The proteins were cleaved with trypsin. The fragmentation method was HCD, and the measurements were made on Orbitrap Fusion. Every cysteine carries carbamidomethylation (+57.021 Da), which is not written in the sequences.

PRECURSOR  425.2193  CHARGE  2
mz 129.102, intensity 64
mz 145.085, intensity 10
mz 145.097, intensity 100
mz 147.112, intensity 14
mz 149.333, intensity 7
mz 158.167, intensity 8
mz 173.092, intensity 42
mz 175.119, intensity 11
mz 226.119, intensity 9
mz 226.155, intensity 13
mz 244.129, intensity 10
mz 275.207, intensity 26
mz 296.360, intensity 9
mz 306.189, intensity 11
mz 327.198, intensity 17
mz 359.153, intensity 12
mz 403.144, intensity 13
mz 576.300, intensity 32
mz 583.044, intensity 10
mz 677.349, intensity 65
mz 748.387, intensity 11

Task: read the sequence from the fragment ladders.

Neutral precursor mass: 848.424 Da, from m/z 425.2193 at charge 2+.

y series | from C-terminus | start H2O + H+ (19.018):
y1 147.112: +128.094 = K
y2 275.207: +128.095 = K
y ion 576.300: +301.093 = a gap that may be D + W (this step gives no order)
y ion 677.349: +101.049 = T
y ion 748.387: +71.038 = A
Last y ion to whole peptide (MH+): 101.04 = T

These steps get as far as TAT{301.093}KK, leaving the gaps open.

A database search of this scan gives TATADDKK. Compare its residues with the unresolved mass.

301.093 Da is ADD, whose residues add up to 301.091.
Whole peptide: calculated 848.424 Da, measured 848.424.

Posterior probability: 99%
Identified fragments: 129.102: y1-H2O | 145.097: a2 | 147.112: y1 | 173.092: b2 | 244.129: y4-H2O^2+ | 275.207: y2 | 403.144: TADD internal | 576.300: y5 | 677.349: y6 | 748.387: y7